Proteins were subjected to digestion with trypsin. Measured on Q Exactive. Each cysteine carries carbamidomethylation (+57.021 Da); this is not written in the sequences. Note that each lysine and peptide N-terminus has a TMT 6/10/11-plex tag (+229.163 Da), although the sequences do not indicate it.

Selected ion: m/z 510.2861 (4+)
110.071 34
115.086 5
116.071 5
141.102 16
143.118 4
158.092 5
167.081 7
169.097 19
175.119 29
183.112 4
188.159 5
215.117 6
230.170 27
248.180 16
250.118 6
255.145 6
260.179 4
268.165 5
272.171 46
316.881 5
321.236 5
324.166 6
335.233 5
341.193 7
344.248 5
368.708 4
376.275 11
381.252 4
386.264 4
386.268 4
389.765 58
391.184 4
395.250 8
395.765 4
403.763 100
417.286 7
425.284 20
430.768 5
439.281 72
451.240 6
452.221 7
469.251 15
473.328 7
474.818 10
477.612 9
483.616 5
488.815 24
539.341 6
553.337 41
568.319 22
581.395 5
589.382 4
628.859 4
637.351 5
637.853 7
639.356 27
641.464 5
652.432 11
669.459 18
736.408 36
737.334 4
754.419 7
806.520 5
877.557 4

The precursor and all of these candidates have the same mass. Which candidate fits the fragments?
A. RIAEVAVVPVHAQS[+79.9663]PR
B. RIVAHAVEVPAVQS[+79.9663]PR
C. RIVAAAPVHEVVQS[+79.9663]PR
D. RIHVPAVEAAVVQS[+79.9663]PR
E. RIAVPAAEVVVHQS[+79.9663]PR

B, peptide RIVAHAVEVPAVQS[+79.9663]PR.

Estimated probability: 0.99
Assignments:
H immonium: 110.071
internal PA-CO: 141.102
y1-NH3: 158.092
internal PA: 169.097
y1: 175.119
tag ion: 230.170
y2-NH3: 255.145
internal VPA: 268.165
y2: 272.171
b4++: 335.233
y3-H3PO4: 341.193
y7-H3PO4++: 368.708
b1: 386.268
b5-NH3++: 395.250
b5++: 403.763
b6-NH3++: 430.768
b6++: 439.281
y4-H3PO4: 469.251
b7++: 488.815
b8++: 553.337
y5-H3PO4: 568.319
b3-NH3: 581.395
y6-H3PO4: 639.356
a4: 641.464
b4-NH3: 652.432
b4: 669.459
y7-H3PO4: 736.408
y6: 737.334
b5: 806.520
b6: 877.557